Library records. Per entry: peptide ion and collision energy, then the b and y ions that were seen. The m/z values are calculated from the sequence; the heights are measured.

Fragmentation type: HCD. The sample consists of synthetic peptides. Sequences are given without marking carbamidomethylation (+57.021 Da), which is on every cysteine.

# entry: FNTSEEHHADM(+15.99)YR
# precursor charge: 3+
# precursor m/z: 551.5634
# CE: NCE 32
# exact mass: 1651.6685
MZ	abundance	label
175.1190	0.090	y1
262.1186	0.460	b2
338.1823	0.030	y2
363.1663	0.070	b3
404.6740	0.220	y6++
473.2034	0.320	y7++
485.2177	0.160	y3
537.7247	0.130	y8++
600.2446	0.130	y4
602.2460	0.200	y9++
645.7620	0.520	y10++
671.2817	0.380	y5
696.2859	1.000	y11++
753.3073	0.460	y12++
808.3406	0.330	y6
945.3995	0.090	y7
1074.4421	0.030	y8
1203.4847	0.020	y9

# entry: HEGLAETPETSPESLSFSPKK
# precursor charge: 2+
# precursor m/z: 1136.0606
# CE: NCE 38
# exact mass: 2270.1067
MZ	abundance	label
147.1128	0.030	y1
267.1088	1.000	b2
275.2078	0.110	y2
324.1302	0.370	b3
372.2605	0.460	y3
437.2143	0.430	b4
459.2926	0.280	y4
508.2514	0.360	b5
606.3610	0.050	y5
637.2940	0.340	b6
693.3930	0.210	y6
738.3417	0.300	b7
806.4771	0.050	y7
893.5091	0.180	y8
1065.4847	0.030	b10
1119.6045	0.200	y10
1152.5167	0.050	b11
1206.6365	0.100	y11
1307.6842	0.040	y12
1533.7795	0.150	y14

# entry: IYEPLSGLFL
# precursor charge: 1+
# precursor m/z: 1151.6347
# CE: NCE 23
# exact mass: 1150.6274
MZ	abundance	label
277.1547	0.020	b2
279.1703	0.020	y2
406.1973	0.030	b3
503.2500	0.060	b4
536.3079	0.040	y5
616.3341	0.120	b5
649.3920	0.010	y6
703.3661	0.160	b6
746.4447	1.000	y7
760.3876	0.210	b7
873.4716	0.810	b8
875.4873	0.180	y8
1020.5400	0.690	b9
1038.5507	0.020	y9